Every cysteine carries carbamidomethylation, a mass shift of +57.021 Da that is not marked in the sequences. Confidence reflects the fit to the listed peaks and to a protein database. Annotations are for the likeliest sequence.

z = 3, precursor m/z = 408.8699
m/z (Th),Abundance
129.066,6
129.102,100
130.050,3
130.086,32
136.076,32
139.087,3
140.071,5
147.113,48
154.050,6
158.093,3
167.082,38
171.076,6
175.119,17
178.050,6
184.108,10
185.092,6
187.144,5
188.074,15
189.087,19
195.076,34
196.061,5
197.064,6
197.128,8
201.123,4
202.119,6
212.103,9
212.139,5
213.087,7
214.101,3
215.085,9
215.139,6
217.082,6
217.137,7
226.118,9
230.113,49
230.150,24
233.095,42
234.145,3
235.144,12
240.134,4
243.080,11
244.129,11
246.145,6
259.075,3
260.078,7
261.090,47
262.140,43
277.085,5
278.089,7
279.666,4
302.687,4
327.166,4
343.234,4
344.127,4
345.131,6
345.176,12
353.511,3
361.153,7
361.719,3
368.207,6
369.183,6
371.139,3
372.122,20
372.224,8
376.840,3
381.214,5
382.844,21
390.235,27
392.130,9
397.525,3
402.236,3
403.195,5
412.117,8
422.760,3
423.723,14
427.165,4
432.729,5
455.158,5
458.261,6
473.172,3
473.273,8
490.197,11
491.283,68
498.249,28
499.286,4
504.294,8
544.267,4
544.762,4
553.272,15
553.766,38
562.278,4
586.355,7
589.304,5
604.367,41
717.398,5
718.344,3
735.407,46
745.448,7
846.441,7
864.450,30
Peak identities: 147.113 [y1]; 262.140 [y2]; 390.235 [y3]; 491.283 [y4]; 246.145 [y4^2]; 604.367 [y5]; 302.687 [y5^2]; 735.407 [y6]; 368.207 [y6^2]; 864.450 [y7]; 432.729 [y7^2]; 498.249 [y8^2]; 562.278 [y9^2]; 230.113 [b2]; 361.153 [b3]; 490.197 [b4]; 129.102 [y1-18]; 130.086 [y1-17]; 244.129 [y2-18]; 372.224 [y3-18]; 473.273 [y4-18]; 586.355 [y5-18]; 717.398 [y6-18]; 846.441 [y7-18]; 423.723 [y7-18^2]; 553.272 [y9-18^2]; 553.766 [y9-17^2]; 212.103 [b2-18]; 213.087 [b2-17]; 344.127 [b3-17]; 473.172 [b4-17]; 202.119 [a2]; 403.195 [precursor-17^3]; 187.144 [int(LT-28)]; 197.128 [int(LT-18)]; 212.139 [int(TK-18)]; 215.139 [int(LT)]; 230.150 [int(TK)]; 233.095 [int(ME-28)]; 243.080 [int(ME-18)]; 261.090 [int(ME)]; 327.166 [int(TKD-18)]; 343.234 [int(LTK)]; 345.176 [int(TKD)]; 392.130 [int(MEM)]; 458.261 [int(LTKD)]
Peptide call: TQMEMLTKDK
Probability correct: 0.99
PTMs: none
Elemental formula: C50H89N13O18S2
Calculated monoisotopic mass: 1223.5890 Da
Share of listed intensity explained: 67%
Bond coverage: 9 of 9
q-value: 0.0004
Protein match: DNA repair protein RAD50 (RAD50, Q92878)
Taxon: Homo sapiens

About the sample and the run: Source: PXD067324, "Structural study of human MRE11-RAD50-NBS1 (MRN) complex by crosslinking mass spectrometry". Species of origin: Homo sapiens. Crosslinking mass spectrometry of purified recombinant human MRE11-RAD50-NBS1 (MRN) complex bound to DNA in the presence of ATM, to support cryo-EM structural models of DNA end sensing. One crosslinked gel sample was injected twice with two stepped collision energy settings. Recorded for this sample: material: purified recombinant MRN complex with ATM and DNA; strain: Expi293F (expression host); treatment: BS3 crosslinking with 80 bp dsDNA, ATP and ATM; extract: in-gel trypsin digest. Digested with trypsin. MS instrument: Orbitrap Exploris 480. Where isotope peaks gave a fragment's charge, it was converted to its singly charged m/z.